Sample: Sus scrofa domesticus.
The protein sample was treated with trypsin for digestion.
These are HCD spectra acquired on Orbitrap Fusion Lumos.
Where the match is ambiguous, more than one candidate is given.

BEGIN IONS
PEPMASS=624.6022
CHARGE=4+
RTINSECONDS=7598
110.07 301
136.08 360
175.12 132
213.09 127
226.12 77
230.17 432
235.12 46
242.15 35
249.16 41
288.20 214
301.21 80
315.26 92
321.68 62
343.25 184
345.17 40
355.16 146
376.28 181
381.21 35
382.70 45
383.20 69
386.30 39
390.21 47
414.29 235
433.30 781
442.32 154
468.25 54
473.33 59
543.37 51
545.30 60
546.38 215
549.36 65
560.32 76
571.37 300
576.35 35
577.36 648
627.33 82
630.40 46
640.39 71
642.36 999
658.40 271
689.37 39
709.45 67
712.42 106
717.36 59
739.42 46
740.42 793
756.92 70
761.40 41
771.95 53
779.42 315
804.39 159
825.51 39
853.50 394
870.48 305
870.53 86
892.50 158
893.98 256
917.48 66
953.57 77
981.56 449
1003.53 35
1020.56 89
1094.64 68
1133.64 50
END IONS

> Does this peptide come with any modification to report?
Yes, the following: a TMT 6/10/11-plex tag on the N-terminus, a TMT 6/10/11-plex tag on K9 and a TMT 6/10/11-plex tag on K16.

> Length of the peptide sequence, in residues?
Peptide length = 16 residues.

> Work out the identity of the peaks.
136.08 imm(Y), 213.09 int. PD, 230.17 cleaved tag, 315.26 a1+, 343.25 b1+, 376.28 y1+, 433.30 y2+, 442.32 b2+, 543.37 a3+, 546.38 y3+, 560.32 int. SK[+229.1629]D, 571.37 b3+, 630.40 a4+, 640.39 b4-H2O+, 658.40 b4+, 689.37 int. SK[+229.1629]DE, 709.45 y4+, 717.36 int. K[+229.1629]DED, 756.92 y9++, 771.95 b10++, 870.48 b6+, 893.98 b12++

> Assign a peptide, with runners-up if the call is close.
[+229.1629]-IVESPDISK[+229.1629]DEDYLGK[+229.1629]
Conf.: 0.99
Probable co-eluting peptide: [+229.1629]-ALYYLQIHPQELR (3+), giving 175.12 y1+, 288.20 y2+, 414.29 b2+, 545.30 y4+, 577.36 b3+, 642.36 y5+, 740.42 b4+, 779.42 y6+, 853.50 b5+, 892.50 y7+, 981.56 b6+, 1020.56 y8+, 1094.64 b7+, 1133.64 y9+